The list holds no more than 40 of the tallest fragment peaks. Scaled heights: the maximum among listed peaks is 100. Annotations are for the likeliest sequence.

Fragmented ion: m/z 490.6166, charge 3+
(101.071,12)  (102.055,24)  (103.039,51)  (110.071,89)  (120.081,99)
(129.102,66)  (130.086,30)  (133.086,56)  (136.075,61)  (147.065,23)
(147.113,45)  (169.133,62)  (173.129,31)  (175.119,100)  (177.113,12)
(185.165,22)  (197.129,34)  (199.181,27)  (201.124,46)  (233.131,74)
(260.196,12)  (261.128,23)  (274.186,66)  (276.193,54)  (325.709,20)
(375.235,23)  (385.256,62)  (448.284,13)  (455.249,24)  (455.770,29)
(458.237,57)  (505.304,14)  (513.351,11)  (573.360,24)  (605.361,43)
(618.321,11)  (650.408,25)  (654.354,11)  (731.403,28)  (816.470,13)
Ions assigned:
* 175.119 = y1 +R
* 385.256 = y3 +PL
* 513.351 = y4 +K
* 650.408 = y5 +H
* 325.709 = y5 2+
* 455.770 = y7 2+ +LM(ox)
* 505.304 = y8 2+ +V
* 605.361 = y10 2+ +SL
* 261.128 = b2 +M(ox)L
* 573.360 = y10-CH4SO 2+
* 197.129 = b2-CH4SO
* 233.131 = a2
* 110.071 = immonium H
What it could be:
1) M(ox)LSLVLM(ox)HKPLR: near certain, 99%
Formula: C65H116N18O16S2; Monoisotopic mass: 1468.8258 Da; Bonds covered: 7 of 11; Organism: Mus musculus; Observed mass: 1468.828 Da

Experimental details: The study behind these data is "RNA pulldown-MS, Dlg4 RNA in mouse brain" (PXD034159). The sample was prepared from Mus musculus. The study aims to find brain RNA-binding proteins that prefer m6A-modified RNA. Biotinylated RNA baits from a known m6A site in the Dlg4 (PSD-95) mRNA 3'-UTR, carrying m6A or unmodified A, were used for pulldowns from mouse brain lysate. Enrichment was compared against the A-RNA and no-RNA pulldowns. Recorded for this sample: material: brain lysate; extract: RNA pulldown eluate (biotin elution). Digested with trypsin. Analysis was carried out on Q Exactive HF.